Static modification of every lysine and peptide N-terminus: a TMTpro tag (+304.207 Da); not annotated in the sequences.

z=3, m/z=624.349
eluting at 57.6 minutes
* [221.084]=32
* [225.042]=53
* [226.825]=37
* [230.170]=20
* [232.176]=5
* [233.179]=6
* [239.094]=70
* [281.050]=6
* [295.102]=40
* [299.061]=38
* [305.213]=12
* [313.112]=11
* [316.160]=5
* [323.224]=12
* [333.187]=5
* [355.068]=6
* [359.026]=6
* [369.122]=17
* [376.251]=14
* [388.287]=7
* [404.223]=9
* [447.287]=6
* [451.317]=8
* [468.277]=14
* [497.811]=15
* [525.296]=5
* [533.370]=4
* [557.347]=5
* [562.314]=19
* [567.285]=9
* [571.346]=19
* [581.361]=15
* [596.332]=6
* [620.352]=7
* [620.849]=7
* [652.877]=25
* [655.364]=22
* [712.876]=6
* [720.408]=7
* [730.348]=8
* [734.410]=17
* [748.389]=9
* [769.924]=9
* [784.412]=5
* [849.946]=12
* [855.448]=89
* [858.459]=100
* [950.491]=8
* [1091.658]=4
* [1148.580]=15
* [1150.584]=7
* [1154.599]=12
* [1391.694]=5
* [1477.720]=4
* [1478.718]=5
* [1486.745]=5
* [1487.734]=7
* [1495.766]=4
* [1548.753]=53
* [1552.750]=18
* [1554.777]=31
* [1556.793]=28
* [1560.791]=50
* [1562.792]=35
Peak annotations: intact tag = 305.213, y3-NH3 = 316.160, y3 = 333.187, b1 = 376.251, y4 = 404.223, b2 = 447.287, b4²⁺ = 497.811, b3 = 562.314, y5 = 567.285, b5²⁺ = 571.346, b6²⁺ = 652.877, y8²⁺ = 655.364, y9²⁺ = 712.876, y6 = 730.348, b7²⁺ = 734.410, y10²⁺ = 748.389, b8²⁺ = 769.924, y10 = 1495.766
Candidates, best first:
#1 AADKFYYATGR - very strong
PTMs: only the fixed ones | Matched intensity: 19% | Bonds covered: 8 of 10 | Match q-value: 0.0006 | Measured neutral mass: 1870.025 Da | Peptide ends: one end was not made by the enzyme | Order taken from the database: T9-R11

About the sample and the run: Protease used: trypsin. Acquired on Orbitrap Fusion Lumos.